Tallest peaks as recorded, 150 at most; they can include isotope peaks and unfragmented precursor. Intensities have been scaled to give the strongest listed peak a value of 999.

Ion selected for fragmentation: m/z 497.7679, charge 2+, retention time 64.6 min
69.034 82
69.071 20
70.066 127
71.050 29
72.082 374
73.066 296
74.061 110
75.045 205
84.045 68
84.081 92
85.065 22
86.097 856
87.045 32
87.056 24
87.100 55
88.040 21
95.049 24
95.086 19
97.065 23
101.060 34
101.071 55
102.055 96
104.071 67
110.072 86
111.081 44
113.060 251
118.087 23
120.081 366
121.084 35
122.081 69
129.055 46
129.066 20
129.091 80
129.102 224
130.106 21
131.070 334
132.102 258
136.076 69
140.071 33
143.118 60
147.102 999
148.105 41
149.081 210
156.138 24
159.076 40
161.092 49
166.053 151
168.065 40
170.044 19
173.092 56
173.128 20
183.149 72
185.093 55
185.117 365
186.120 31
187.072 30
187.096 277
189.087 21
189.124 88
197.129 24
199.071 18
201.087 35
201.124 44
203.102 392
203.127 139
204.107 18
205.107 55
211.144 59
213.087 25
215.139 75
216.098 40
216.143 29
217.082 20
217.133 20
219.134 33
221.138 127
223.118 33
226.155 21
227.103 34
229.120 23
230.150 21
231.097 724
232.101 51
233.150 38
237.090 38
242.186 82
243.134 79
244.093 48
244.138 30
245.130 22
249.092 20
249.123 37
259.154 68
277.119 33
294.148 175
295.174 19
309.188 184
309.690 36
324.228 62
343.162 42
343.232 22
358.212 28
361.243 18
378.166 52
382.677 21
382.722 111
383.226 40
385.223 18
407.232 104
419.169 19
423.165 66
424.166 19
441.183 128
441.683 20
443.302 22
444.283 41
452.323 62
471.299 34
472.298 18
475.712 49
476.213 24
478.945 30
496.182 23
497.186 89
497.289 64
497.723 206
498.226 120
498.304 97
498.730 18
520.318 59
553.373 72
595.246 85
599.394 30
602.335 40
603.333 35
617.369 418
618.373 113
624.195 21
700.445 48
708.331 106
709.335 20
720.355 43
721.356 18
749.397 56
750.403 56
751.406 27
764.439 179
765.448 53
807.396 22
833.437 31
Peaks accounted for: 166.053 y1 +M[Oxidation] | 294.148 y2 +K | 407.232 y3 +I | 520.318 y4 +I | 617.369 y5 +P | 309.188 y5++ | 764.439 y6 +F | 382.722 y6++ | 231.097 b2 +TE | 378.166 b3 +F | 230.150 y2-CH4SO | 277.119 y2-NH3 | 343.232 y3-CH4SO | 553.373 y5-CH4SO | 213.087 b2-H2O | 74.061 a1 | 203.102 a2 | 324.228 internal PII | 358.212 internal FPI | 452.323 internal PIIK | 471.299 internal FPII | 70.066 Imm-P | 84.045 Imm-E-H2O | 84.081 Imm-K-NH3 | 86.097 Imm-L/I | 102.055 Imm-E | 120.081 Imm-F | 87.100 Imm-L/I isotope | 121.084 Imm-F isotope | 204.107 a2 isotope | 232.101 b2 isotope | 309.690 y5++ isotope | 383.226 y6++ isotope | 618.373 y5 isotope | 765.448 y6 isotope
Match: TEFPIIKM[Oxidation]
Posterior probability: 0.99
Other candidates: nothing close
PTMs: oxidation on M8; Formula: C46H75N9O13S; Monoisotopic mass: 993.5205 Da; Precursor error: +0.7 ppm; Bond coverage: 6 of 7; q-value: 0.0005; Source protein: Thioredoxin domain-containing protein 16 (TXNDC16, Q9P2K2); Residues: 462-469; Measured neutral mass: 993.521 Da; Residues the ladder does not order: T1-E2

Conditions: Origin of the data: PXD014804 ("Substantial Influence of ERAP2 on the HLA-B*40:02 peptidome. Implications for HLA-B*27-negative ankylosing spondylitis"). The sample is from Homo sapiens. Sample details: strain: HMy2.C1R transfected with HLA-B*40:02; material: B lymphoblastoid cells; extract: HLA class I-bound peptides (W6/32 immunoaffinity, acid elution). Protease: none. Which instrument and fragmentation? Q Exactive and HCD.